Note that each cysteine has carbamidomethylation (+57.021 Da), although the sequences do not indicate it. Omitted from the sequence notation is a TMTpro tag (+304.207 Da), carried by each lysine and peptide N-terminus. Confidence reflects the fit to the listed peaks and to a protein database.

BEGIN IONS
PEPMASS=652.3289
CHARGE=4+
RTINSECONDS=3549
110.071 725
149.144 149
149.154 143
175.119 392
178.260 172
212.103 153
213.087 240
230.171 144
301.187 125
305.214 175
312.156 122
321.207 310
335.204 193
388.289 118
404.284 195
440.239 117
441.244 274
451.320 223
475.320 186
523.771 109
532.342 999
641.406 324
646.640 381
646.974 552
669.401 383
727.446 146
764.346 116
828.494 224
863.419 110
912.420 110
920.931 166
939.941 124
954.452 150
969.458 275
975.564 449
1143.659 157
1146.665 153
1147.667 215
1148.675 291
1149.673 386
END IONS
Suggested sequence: VAGHPDVVINNAAGNFISPSER with a calcium ion in place of two protons (+37.947 Da); the site is not settled (prob. 0.40)
Neutral mass: 2605.286 Da
Matched peaks: immonium H 110.07, y1 175.12, internal-PD 213.09, intact tag 305.21, internal-PDV 312.16, b4^2+ 335.20, b1 404.28, b6^2+ 441.24, b2 475.32, b3 532.34, a4 641.41, b4 669.40, y14^2+ 764.35, y16^2+ 863.42, y17-NH3^2+ 912.42, y17^2+ 920.93, y18^2+ 969.46

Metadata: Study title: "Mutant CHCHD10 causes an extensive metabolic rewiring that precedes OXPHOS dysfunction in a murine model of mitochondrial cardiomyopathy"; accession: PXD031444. This sample is of Mus musculus origin. Conditions of this sample: material: heart. The peptides come from proteins digested with trypsin. Tandem mass spectra were obtained on Orbitrap Fusion Lumos by means of HCD fragmentation.